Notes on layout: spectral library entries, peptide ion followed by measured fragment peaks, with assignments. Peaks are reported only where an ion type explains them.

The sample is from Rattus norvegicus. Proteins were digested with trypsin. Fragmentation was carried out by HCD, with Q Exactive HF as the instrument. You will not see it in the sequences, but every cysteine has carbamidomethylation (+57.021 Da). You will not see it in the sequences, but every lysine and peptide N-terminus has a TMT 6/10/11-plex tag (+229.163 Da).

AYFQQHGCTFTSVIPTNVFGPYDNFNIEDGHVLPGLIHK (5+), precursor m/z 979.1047
110.072	4	immonium H
120.081	14	immonium F
181.098	6	internal PT-H2O
199.108	7	internal PT
230.171	6	cleaved tag
295.141	20	internal PTN-H2O
313.152	30	internal PTN
376.151	4	internal PYD
376.276	17	y1
412.221	25	internal PTNV
433.174	5	internal GPYD
447.293	11	y6²⁺
503.834	7	y7²⁺
513.335	19	y2
559.291	6	internal PTNVF
611.297	5	b8²⁺
626.421	5	y3
650.412	5	y10²⁺
661.813	6	b9²⁺
707.926	3	y11²⁺
735.347	8	b10²⁺
772.440	7	y12²⁺
776.859	9	b11-H2O²⁺
785.876	10	b11²⁺
803.096	13	y19³⁺
820.383	32	b12-H2O²⁺
822.100	12	y20³⁺
828.978	4	y13²⁺
829.379	22	b12²⁺
867.451	5	b5
869.917	75	b13-H2O²⁺
871.120	6	y21³⁺
878.922	50	b13²⁺
886.011	9	y14²⁺
893.579	52	y6
926.465	4	b14-H2O²⁺
935.464	100	b14²⁺
959.526	9	y15²⁺
1004.512	6	b6
1006.668	17	y7
1008.202	3	y25³⁺
1016.569	12	y16²⁺
1025.999	5	b16-NH3²⁺
1074.085	8	y17²⁺
1091.532	7	b17²⁺
1092.031	10	b17²⁺ isotope
1105.744	8	y8
1141.074	8	b18²⁺
1141.568	12	b18²⁺ isotope
1204.144	24	y19²⁺
1223.647	3	y20-H2O²⁺
1232.654	30	y20²⁺
1297.167	3	y21-H2O²⁺
1297.688	8	y21-NH3²⁺
1299.813	10	y10
1306.185	29	y21²⁺
1511.773	6	y25²⁺
1869.913	8	b14
Estimated probability: 0.99

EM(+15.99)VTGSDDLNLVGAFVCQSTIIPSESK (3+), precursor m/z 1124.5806
120.081	3	immonium F
133.043	2	immonium C(cam)
216.098	1	internal QS
228.135	3	internal LN
230.170	3	cleaved tag
260.106	2	internal VC
276.136	3	internal GAF
289.096	8	internal CQ
358.119	1	internal CQS-H2O
375.203	4	internal VGAF
376.127	3	internal CQS
376.277	5	y1
388.165	2	internal VCQ
388.719	3	y5²⁺
407.176	2	internal FVC
463.309	9	y2
506.250	1	b2
535.232	4	internal FVCQ
592.352	2	y3
605.319	4	b3
679.383	3	y4
706.371	6	b4
758.425	2	y5-H2O
763.383	2	b5
776.437	100	y5
850.417	2	b6
889.522	45	y6
965.448	4	b7
1002.605	8	y7
1016.475	2	b8-CH4SO
1080.471	9	b8
1103.657	7	y8
1190.686	8	y9
1193.555	5	b9
1243.606	1	b10-CH4SO
1244.600	1	b10-CH4SO isotope
1301.721	1	y10-NH3
1307.604	9	b10
1318.750	3	y10
1356.692	2	b11-CH4SO
1392.686	1	a11
1420.687	9	b11
1455.759	4	b12-CH4SO
1478.777	6	y11
1519.758	16	b12
1576.795	3	b13
1577.799	4	b13 isotope
1583.816	1	b14-CH4SO
1647.808	6	b14
1794.876	4	b15
1852.967	1	y15
1893.956	3	b16
Estimated probability: 0.99

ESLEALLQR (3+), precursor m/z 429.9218
101.072	3	immonium Q
102.056	44	immonium E
112.087	3	immonium R-NH3
157.134	13	internal AL-CO
158.093	4	y1-NH3
175.119	39	y1
185.129	6	internal AL
208.635	5	y3²⁺
230.171	33	cleaved tag
242.151	7	internal LQ
286.151	16	y2-NH3
303.178	42	y2
331.219	27	a1
359.212	25	b1
399.238	8	y3-NH3
416.263	100	y3
418.254	8	a2
428.237	11	b2-H2O
446.246	73	b2
529.347	46	y4
531.336	20	a3
541.323	8	b3-H2O
559.330	58	b3
600.385	51	y5
660.376	8	a4
688.373	73	b4
711.421	10	y6-H2O
729.427	11	y6
731.414	7	a5
759.410	45	b5
872.492	6	b6
Estimated probability: 0.99